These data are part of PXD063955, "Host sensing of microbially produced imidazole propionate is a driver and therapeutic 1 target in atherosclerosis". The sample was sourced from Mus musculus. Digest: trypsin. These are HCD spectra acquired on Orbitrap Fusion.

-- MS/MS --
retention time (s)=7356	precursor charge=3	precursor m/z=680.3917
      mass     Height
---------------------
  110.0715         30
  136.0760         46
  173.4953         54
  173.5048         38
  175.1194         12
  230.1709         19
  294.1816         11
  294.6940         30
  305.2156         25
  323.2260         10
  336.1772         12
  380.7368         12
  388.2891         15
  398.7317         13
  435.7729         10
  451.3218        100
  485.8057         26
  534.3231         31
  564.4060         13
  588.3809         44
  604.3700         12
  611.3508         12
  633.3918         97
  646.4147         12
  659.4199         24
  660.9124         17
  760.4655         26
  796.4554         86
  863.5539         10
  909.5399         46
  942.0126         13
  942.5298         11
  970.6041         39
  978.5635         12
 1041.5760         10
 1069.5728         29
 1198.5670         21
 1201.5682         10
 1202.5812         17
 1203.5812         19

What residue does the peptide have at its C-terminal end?
Residue: lysine (K).

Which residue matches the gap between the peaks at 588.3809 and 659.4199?
For a gap of 71.0390, the match is alanine (A), with residue mass 71.0371.

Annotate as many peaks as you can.
immonium H at 110.0715, immonium Y at 136.0760, y2++ at 294.6940, whole tag at 305.2156, y4++ at 380.7368, y1 at 451.3218, y6++ at 485.8057, b3 at 534.3231, y2 at 588.3809, b4 at 633.3918, y3 at 659.4199, y4 at 760.4655, b5 at 796.4554, b6 at 909.5399, y6 at 970.6041, a7 at 1041.5760, b7 at 1069.5728

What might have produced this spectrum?
  [TMTpro]-TGAVYLC[Carbamidomethyl]PLTAHK[TMTpro]: 0.99

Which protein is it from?
Integrin alpha-3 (Itga3, Q62470), residues 88 to 100.